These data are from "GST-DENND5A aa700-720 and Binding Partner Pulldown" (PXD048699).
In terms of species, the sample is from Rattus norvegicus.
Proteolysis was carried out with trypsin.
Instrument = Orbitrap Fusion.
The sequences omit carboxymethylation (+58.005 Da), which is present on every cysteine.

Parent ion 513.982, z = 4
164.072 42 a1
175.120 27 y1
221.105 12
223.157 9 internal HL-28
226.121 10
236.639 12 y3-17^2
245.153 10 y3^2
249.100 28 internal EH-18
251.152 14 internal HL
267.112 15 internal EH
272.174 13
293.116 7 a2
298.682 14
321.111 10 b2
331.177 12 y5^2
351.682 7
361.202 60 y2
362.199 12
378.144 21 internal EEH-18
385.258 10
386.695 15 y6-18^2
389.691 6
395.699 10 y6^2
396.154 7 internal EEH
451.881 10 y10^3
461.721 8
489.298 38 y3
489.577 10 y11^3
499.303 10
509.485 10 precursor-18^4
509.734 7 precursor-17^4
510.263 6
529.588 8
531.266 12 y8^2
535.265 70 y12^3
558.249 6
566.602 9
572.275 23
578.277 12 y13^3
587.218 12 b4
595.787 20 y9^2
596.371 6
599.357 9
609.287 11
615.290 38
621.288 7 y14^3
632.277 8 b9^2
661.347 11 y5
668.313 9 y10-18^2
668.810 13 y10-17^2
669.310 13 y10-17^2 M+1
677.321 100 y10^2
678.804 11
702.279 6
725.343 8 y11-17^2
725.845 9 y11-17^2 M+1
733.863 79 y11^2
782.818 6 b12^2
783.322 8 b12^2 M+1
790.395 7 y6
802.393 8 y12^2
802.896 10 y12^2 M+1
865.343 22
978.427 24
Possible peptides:
  (+27.99)-YEEHLYERDEGDKWR (0.80)